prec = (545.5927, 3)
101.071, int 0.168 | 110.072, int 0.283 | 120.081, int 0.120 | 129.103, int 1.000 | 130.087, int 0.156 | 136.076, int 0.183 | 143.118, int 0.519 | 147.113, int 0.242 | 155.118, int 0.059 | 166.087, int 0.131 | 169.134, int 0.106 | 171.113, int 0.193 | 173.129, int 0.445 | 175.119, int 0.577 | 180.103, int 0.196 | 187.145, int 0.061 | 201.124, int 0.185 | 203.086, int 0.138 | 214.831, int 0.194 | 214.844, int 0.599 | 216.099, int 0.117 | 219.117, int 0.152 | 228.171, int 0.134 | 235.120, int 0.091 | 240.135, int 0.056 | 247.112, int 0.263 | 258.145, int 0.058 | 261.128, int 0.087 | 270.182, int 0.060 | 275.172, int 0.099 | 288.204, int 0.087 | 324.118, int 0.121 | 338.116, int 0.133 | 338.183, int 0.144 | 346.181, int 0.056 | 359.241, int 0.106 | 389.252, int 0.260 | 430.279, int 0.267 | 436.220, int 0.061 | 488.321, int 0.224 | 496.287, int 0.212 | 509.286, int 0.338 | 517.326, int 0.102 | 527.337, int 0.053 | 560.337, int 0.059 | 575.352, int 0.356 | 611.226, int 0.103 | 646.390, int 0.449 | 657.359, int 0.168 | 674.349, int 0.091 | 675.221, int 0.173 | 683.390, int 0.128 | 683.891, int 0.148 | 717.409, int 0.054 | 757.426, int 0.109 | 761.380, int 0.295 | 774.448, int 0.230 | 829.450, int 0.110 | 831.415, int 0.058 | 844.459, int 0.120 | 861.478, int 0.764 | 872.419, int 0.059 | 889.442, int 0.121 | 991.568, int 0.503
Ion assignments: y8 861.48, y1 175.12, y6 646.39, y5 575.35, Imm-H 110.07, y3 389.25, y7 774.45, y4 488.32, b5 675.22, Imm-Q 101.07, b5++ 338.12, y8-NH3 844.46, y7-NH3 757.43, b5-CH4SO 611.23, y2 288.20, int(ASV) 258.15, int(ASV-H2O) 240.14
Candidate peptides:
1. M[Oxidation]M[Oxidation]ENHVSQASVTIR: 0.99
Modified residues: oxidation on M1 and oxidation on M2
Chemical formula: C65H111N21O24S2
Protein's organism: Homo sapiens
Neutral mass: 1633.756 Da
Order taken from the database: M1-H5

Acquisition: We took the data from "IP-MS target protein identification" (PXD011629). The sample: material: SDS-PAGE gel band of immunoprecipitate; treatment: immunoprecipitation with monoclonal antibody; extract: antibody pull-down, in-gel digest. enzyme=trypsin. The spectra were recorded with HCD fragmentation.